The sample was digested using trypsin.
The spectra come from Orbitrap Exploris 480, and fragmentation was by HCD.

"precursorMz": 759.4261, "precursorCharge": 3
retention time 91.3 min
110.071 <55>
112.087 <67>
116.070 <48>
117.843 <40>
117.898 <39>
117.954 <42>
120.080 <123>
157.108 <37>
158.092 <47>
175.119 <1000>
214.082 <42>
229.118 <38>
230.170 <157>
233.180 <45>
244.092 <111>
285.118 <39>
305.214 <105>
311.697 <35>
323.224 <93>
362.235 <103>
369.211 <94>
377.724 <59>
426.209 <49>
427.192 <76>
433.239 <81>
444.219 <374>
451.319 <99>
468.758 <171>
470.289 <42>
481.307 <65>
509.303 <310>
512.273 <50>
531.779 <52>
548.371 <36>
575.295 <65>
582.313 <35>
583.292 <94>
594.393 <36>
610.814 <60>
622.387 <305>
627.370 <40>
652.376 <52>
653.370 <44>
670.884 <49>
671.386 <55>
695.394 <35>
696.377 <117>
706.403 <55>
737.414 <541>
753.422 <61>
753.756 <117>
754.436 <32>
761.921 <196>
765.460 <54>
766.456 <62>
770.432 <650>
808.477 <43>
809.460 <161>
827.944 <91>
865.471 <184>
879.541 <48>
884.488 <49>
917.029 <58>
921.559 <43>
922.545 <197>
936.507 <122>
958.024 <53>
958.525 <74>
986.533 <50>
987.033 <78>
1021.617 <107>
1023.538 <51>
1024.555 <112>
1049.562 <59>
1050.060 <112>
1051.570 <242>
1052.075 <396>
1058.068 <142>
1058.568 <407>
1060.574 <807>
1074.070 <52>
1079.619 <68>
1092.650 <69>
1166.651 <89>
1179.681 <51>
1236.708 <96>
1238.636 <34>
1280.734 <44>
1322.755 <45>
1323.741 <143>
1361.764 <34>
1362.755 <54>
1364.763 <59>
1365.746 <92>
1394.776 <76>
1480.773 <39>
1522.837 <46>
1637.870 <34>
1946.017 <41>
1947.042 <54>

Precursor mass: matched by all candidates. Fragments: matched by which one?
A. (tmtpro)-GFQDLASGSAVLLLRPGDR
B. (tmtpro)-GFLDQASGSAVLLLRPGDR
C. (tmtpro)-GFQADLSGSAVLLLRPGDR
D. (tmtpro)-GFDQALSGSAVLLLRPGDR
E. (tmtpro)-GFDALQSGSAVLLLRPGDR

B
Tally of matched b and y ions: 16 for A, 20 for B, 14 for C, 14 for D and 14 for E.

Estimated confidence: 0.99
Peak labels: 175.119 -> y1 | 770.432 -> y15++ | 737.414 -> b4 | 1052.075 -> b18++ isotope | 444.219 -> y4 | 509.303 -> b2 | 622.387 -> b3 | 1051.570 -> b18++ | 922.545 -> y8-NH3 | 761.921 -> y15-NH3++ | 865.471 -> b5 | 809.460 -> y7-NH3 | 1323.741 -> y13-NH3 | 120.080 -> imm(F) | 936.507 -> b6 | 696.377 -> y6-NH3 | 753.756 -> prec-NH3+++ | 244.092 -> internal DQ | 1021.617 -> y9-NH3 | 305.214 -> intact tag | 362.235 -> b1 | 1236.708 -> y12-NH3 | 583.292 -> y5-NH3 | 827.944 -> y16++ | 427.192 -> y4-NH3 | 1394.776 -> y14-NH3 | 958.525 -> y18++ isotope | 1092.650 -> y10-NH3 | 112.087 -> imm(R-NH3) | 481.307 -> a2 | 753.422 -> prec-H2O+++ | 917.029 -> b15++ | 671.386 -> y13++ isotope | 706.403 -> y14++ | 958.024 -> y18++ | 1023.538 -> b7 | 1179.681 -> y11-NH3 | 426.209 -> y4-H2O | 670.884 -> y13++ | 884.488 -> y17++ | 158.092 -> y1-NH3 | 1522.837 -> y15-NH3 | 1322.755 -> y13-H2O | 808.477 -> y7-H2O | 921.559 -> y8-H2O | 470.289 -> y8++ | 627.370 -> y12++ | 229.118 -> internal LD | 157.108 -> y1-H2O | 594.393 -> a3 | 582.313 -> y5-H2O | 695.394 -> y6-H2O | 1637.870 -> y16-NH3 | 1238.636 -> b10